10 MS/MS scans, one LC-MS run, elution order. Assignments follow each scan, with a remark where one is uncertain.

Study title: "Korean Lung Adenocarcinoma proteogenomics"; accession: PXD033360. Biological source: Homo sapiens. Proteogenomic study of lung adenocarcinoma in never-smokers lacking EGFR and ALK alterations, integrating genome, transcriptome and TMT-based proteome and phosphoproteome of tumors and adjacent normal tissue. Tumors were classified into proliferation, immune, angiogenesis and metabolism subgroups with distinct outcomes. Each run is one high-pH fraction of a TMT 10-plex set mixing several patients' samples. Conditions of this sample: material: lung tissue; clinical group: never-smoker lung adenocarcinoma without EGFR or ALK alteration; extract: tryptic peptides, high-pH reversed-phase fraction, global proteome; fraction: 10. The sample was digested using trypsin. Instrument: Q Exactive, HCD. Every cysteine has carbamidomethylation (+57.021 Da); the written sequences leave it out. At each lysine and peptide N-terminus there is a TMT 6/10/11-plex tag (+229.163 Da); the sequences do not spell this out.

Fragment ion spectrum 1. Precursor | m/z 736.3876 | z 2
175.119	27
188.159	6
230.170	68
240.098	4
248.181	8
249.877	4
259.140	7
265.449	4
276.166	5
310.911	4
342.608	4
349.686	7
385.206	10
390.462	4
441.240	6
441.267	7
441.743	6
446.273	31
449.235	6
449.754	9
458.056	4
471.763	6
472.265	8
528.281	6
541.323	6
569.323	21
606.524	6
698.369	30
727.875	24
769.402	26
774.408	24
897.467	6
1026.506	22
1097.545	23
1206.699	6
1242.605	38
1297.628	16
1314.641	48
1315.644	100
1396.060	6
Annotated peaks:
ion	m/z
cleaved tag	230.170
y4	446.273
b4	698.369
y1	175.119
b5	769.402
precursor-17^2+	727.875
y7	774.408
b8	1097.545
b7	1026.506
b3	569.323
b2	441.267
y2-17	259.140
a3	541.323
b6	897.467
y2	276.166
Candidate: PNQEAQEAVTR (99%)
Molecular formula: C58[13C]4H103N18[15N]O22
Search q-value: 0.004
Neutral mass: 1470.761 Da

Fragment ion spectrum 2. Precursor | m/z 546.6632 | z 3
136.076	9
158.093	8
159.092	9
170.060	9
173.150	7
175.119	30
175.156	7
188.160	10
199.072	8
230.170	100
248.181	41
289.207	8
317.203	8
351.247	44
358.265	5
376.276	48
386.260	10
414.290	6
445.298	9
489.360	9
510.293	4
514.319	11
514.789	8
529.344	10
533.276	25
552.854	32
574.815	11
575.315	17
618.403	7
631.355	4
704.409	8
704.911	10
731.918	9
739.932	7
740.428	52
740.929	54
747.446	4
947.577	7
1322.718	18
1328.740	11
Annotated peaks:
ion	m/z
cleaved tag	230.170
y1	376.276
y5^2+	552.854
b3	533.276
b6^2+ iso1	575.315
b6^2+	574.815
y2	489.360
b1	317.203
a1	289.207
y3	618.403
y1-18	358.265
b5^2+	510.293
b7^2+	631.355
y4	747.446
Candidate: STDKEEIK at M+1 (99%)
Molecular formula: C63[13C]12H128N13[15N]3O23
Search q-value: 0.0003
Neutral mass: 1636.968 Da (M+1 peak)

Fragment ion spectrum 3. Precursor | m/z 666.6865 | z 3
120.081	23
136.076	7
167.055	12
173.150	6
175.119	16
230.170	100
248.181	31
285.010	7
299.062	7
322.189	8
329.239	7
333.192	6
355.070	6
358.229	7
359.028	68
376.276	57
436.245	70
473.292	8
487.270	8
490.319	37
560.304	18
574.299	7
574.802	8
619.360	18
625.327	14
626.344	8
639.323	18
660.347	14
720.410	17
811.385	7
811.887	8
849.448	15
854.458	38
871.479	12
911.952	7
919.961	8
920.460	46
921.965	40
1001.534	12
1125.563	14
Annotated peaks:
ion	m/z
cleaved tag	230.170
b5^2+	436.245
y1	376.276
b5-17	854.458
y2	490.319
Imm-F	120.081
y3	619.360
y4	720.410
y5	849.448
y7	1125.563
precursor-17^3+	660.347
b5	871.479
b6-17	1001.534
b3-17	626.344
b3^2+	322.189
y2-17	473.292
b2	487.270
b7^2+ iso1	574.802
b7^2+	574.299
b1	358.229
Candidate: QERLDFEETENK at M+2 (99%)
Molecular formula: C80[13C]8H140N20[15N]2O30
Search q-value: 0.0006
Neutral mass: 1997.038 Da (M+2 peak)

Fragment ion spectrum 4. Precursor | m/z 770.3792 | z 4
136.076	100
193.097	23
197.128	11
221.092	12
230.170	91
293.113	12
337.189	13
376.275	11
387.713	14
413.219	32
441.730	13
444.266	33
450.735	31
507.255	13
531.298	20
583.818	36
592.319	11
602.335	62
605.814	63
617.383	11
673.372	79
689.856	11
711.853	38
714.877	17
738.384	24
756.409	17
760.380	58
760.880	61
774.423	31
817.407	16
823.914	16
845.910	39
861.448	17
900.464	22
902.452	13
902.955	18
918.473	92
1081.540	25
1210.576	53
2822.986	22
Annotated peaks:
ion	m/z
Imm-Y	136.076
b8	918.473
cleaved tag	230.170
b5	673.372
b4	602.335
b10	1210.576
b2	444.266
b6	774.423
b9	1081.540
internal GY-28	193.097
b8-18	900.464
b3	531.298
b6-18	756.409
b7	861.448
internal GY	221.092
internal YE	293.113
y1	376.275
Candidate: VDSAATSGYEIGNPPDYRGQSCM(+15.99)K at M+1 (80%); or another sequence or form (20%)
Neutral mass: 3077.488 Da (M+1 peak)

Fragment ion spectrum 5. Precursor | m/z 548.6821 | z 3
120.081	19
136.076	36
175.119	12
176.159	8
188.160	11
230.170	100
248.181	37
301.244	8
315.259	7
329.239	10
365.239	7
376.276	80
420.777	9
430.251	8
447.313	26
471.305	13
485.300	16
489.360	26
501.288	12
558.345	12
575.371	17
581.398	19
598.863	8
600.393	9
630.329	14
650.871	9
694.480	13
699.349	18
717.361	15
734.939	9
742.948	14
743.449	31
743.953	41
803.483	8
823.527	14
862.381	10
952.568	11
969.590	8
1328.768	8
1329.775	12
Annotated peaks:
ion	m/z
cleaved tag	230.170
y1	376.276
y2	447.313
b3-17	581.398
y3	575.371
b6^2+	485.300
b5-17	823.527
b4-17	694.480
y3-17	558.345
b6-17	952.568
b1	329.239
b5^2+	420.777
y5	803.483
a1	301.244
b6	969.590
b8^2+	598.863
Candidate: VLRLEEVQAK at M+1 (99%)
Molecular formula: C68[13C]8H133N17[15N]2O20
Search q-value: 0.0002
Neutral mass: 1643.024 Da (M+1 peak)

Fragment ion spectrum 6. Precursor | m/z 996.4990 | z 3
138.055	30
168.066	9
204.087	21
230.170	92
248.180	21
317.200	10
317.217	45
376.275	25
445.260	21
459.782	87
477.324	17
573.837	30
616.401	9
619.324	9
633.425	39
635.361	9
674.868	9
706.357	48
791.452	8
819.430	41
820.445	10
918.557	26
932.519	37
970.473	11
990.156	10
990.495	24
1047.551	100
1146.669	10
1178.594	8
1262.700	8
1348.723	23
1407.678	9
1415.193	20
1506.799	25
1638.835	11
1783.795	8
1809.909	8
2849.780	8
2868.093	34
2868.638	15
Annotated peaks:
ion	m/z
b8	1047.551
cleaved tag	230.170
y6^2+	459.782
b5	706.357
y3^2+	317.217
y3	633.425
b7	932.519
y8^2+	573.837
y6	918.557
y1	376.275
y12	1506.799
precursor-17^3+	990.495
y10	1348.723
b2	445.260
y2	477.324
y16^2+	970.473
y8	1146.669
precursor-18^3+	990.156
b1	317.200
y3-17	616.401
y10^2+	674.868
b4	619.324
b9	1178.594
Candidate: SQSSSLLDMGNMSASDLDVADRTK at M+1 (99%)
Molecular formula: C116[13C]8H210N32[15N]2O46S2
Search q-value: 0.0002
Neutral mass: 2986.475 Da (M+1 peak)

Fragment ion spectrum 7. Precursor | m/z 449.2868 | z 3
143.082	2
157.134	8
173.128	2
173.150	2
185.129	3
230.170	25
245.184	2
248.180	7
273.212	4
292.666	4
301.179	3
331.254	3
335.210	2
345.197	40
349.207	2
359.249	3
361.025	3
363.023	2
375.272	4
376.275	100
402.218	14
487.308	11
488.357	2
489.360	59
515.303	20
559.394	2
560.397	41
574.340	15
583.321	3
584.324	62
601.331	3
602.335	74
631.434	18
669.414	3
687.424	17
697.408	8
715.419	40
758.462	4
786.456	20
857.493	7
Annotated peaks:
ion	m/z
y1	376.275
b4	602.335
b4-18	584.324
y2	489.360
y3	560.397
b1	345.197
b5	715.419
cleaved tag	230.170
b6	786.456
b3	515.303
y4	631.434
a5	687.424
a4	574.340
b2	402.218
a3	487.308
b5-18	697.408
internal LA-28	157.134
b7	857.493
a6	758.462
y1-17	359.249
internal LA	185.129
internal AA	143.082
y2^2+	245.184
Candidate: N(+0.98)GLSLAALK (99%)
Molecular formula: C55[13C]8H110N12[15N]2O17
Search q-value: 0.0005
Neutral mass: 1344.839 Da

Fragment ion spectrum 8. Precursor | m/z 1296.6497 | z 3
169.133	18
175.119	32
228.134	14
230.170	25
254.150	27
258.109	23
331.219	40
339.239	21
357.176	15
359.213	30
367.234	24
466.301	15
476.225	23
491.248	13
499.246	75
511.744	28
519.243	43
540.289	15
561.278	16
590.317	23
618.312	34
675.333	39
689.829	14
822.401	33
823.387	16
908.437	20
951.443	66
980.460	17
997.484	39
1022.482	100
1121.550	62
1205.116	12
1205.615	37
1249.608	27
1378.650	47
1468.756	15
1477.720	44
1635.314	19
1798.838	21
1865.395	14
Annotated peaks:
ion	m/z
b7	1022.482
y7^2+	499.246
b6	951.443
b8	1121.550
b10	1378.650
b11	1477.720
b2	519.243
y2	331.219
y7	997.484
b4	675.333
y21^2+ iso1	1205.615
b3	618.312
b5	822.401
y1	175.119
b1	359.213
internal PVG	254.150
b9	1249.608
cleaved tag	230.170
internal PVGL	367.234
a3	590.317
internal QE	258.109
y15-17	1798.838
y15^2+	908.437
y7-17	980.460
internal VQE	357.176
y4-17	540.289
internal PVGLV	466.301
internal VQ	228.134
a2	491.248
y21^2+	1205.116
Candidate: ECVGFEAVQEVPVGLVQPASATLYDYYNPERR at M+2 (85%); or ECVGFEAVQEVPVGLVQ(+0.98)PASATLYDYYNPERR at M+1 (5%)
Deamidation and a 13C precursor both add about 1 Da.
Molecular formula: C171[13C]4H266N43[15N]O54S
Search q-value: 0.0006
Neutral mass: 3886.927 Da (M+2 peak)

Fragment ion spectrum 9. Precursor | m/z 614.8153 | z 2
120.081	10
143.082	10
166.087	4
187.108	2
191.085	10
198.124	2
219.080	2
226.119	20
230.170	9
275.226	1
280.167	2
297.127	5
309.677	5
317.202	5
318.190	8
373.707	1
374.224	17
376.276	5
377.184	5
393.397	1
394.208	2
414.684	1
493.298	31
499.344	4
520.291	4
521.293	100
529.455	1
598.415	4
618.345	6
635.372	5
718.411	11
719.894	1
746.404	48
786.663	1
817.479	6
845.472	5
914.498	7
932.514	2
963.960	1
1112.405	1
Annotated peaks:
ion	m/z
b3	521.293
b5	746.404
a3	493.298
internal PQ	226.119
b2	374.224
a5	718.411
Imm-F	120.081
internal SM-28	191.085
cleaved tag	230.170
b7-18	914.498
b4	618.345
a6	817.479
b1	317.202
b6	845.472
y2	297.127
y1	166.087
internal PQ-28	198.124
b7	932.514
internal VS	187.108
internal SM	219.080
Candidate: SGFPQVSMF (99%)
Molecular formula: C54[13C]4H86N11[15N]O15S
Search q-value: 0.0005
Neutral mass: 1227.616 Da

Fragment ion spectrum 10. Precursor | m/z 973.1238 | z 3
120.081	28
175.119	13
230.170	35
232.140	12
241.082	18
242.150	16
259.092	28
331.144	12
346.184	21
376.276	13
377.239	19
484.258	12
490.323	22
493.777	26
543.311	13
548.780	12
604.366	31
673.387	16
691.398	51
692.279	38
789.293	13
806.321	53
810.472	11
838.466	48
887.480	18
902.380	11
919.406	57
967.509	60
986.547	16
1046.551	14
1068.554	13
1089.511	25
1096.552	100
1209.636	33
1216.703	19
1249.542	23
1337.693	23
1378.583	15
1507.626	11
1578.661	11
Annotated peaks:
ion	m/z
b7	1096.552
b6	967.509
y8	919.406
y7	806.321
b4	691.398
b5	838.466
y6	692.279
cleaved tag	230.170
b8	1209.636
b3	604.366
internal EE	259.092
Imm-F	120.081
y10	1089.511
b9	1337.693
y11	1249.542
b2	490.323
y3	346.184
b1	377.239
internal EE-18	241.082
b4-18	673.387
internal LQ	242.150
y12	1378.583
a7	1068.554
y7-17	789.293
y1	175.119
internal CGI	331.144
y2	232.140
y14	1578.661
y8-17	902.380
a5	810.472
y13	1507.626
Candidate: FLNSFEELQAEECGILNGCENGR at M+2 (99%)
Molecular formula: C120[13C]4H192N33[15N]O43S2
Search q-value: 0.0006
Neutral mass: 2916.350 Da (M+2 peak)